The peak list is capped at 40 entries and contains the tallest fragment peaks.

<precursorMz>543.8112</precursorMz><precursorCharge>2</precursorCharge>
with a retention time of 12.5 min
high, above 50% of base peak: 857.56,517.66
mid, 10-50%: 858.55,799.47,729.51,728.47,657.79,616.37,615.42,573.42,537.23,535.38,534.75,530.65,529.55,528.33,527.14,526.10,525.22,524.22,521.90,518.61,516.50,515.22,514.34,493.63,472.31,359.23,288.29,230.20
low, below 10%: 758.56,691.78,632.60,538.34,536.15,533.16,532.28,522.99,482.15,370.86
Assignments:
288.29: y2+
514.34: y4+
615.42: y5+
728.47: y6+
857.56: y7+
493.63: y8++
230.20: b2+
359.23: b3+
472.31: b4+
573.42: b5+
799.47: b7+
534.75: precursor-H2O++
515.22: y4+ 13C
616.37: y5+ 13C
729.51: y6+ 13C
858.55: y7+ 13C
Sequence: TKELTPELR
Est. probability: 0.99
Lower-ranked matches: none
Modified residues: none; Elemental formula: C47H83N13O16; Monoisotopic mass: 1085.6081 Da; Protein: Lipocalin 2 (LCN2, A0A9L0SLH9); Protein positions: 269-277; Organism: Equus caballus; Observed mass: 1085.608 Da; Residues the ladder does not order: P6-E7, L8-R9

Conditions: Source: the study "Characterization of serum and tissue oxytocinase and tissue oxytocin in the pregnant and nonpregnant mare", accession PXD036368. The sample was sourced from Equus caballus. Digest: trypsin. Acquisition was done on Orbitrap Fusion. Expect fragment mass errors of up to 0.5 m/z.